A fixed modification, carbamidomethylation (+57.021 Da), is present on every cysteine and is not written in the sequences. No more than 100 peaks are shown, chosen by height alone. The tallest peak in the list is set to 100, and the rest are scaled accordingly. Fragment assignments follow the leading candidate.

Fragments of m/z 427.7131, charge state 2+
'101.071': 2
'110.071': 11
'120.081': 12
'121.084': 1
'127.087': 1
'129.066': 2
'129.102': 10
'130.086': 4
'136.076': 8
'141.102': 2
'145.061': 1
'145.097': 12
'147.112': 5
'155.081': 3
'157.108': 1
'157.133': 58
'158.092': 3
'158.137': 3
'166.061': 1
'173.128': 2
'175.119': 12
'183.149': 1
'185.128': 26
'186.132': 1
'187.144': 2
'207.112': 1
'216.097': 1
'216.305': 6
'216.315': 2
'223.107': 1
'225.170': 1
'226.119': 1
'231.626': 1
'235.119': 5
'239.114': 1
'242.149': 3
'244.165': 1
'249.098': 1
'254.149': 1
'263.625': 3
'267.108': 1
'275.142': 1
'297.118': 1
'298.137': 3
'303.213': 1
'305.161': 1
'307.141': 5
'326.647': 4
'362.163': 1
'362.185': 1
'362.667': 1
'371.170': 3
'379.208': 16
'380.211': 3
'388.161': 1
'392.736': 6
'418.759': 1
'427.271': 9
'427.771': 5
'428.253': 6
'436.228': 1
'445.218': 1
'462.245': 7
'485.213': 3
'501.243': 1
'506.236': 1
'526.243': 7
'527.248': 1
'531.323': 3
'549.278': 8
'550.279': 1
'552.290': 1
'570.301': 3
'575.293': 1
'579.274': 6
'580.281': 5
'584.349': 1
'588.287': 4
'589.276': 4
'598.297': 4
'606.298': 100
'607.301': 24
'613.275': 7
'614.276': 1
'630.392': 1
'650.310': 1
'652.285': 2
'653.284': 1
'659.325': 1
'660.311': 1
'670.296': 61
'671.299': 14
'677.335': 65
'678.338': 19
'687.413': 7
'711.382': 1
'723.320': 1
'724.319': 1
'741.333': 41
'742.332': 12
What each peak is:
| m/z | ion |
|---|---|
| 101.071 | AG-CO internal |
| 120.081 | immonium F |
| 121.084 | immonium F iso1 |
| 129.066 | AG internal |
| 145.061 | GS internal |
| 157.108 | y1-H2O |
| 157.133 | a2 |
| 158.092 | y1-NH3 |
| 158.137 | a2 iso1 |
| 175.119 | y1 |
| 185.128 | b2 |
| 186.132 | b2 iso1 |
| 216.097 | AGS internal |
| 231.626 | y4-CH4SO 2+ |
| 242.149 | b3 |
| 263.625 | y4 2+ |
| 275.142 | y5-CH4SO 2+ |
| 298.137 | y5-H2O 2+ |
| 305.161 | y2-NH3 |
| 307.141 | y5 2+ |
| 326.647 | y6-H2O 2+ |
| 362.163 | y7-H2O 2+ |
| 362.185 | y3-NH3 |
| 362.667 | y7-H2O 2+ iso1 |
| 371.170 | y7 2+ |
| 379.208 | y3 |
| 380.211 | y3 iso1 |
| 462.245 | y4-CH4SO |
| 526.243 | y4 |
| 527.248 | y4 iso1 |
| 549.278 | y5-CH4SO |
| 550.279 | y5-CH4SO iso1 |
| 606.298 | y6-CH4SO |
| 607.301 | y6-CH4SO iso1 |
| 613.275 | y5 |
| 614.276 | y5 iso1 |
| 652.285 | y6-H2O |
| 653.284 | y6-H2O iso1 |
| 670.296 | y6 |
| 671.299 | y6 iso1 |
| 677.335 | y7-CH4SO |
| 678.338 | y7-CH4SO iso1 |
| 723.320 | y7-H2O |
| 724.319 | y7-H2O iso1 |
| 741.333 | y7 |
| 742.332 | y7 iso1 |
ID: LAGSM[Oxidation]GFR
Posterior probability: 99%
Elemental formula: C36H59N11O11S
Theoretical neutral mass: 853.4116 Da
Precursor mass error: +0.0 ppm
Matched intensity: 77%
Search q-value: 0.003
Precursor neutral mass: 853.412 Da

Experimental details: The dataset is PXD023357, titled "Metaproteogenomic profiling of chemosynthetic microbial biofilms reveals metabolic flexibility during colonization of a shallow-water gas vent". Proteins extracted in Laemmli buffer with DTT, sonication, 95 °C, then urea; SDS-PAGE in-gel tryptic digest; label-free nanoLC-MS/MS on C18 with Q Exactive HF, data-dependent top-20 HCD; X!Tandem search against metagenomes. Sample details: organism: microbial mat metagenome (Epsilon- and Gammaproteobacteria); material: filamentous microbial biofilm; setting: shallow-water marine gas vent, about 3 m depth; extract: total protein, Laemmli buffer and urea, in-gel trypsin digest; method: label-free nanoLC-MS/MS, C18, Q Exactive HF, data-dependent acquisition. Protease for the digest: trypsin.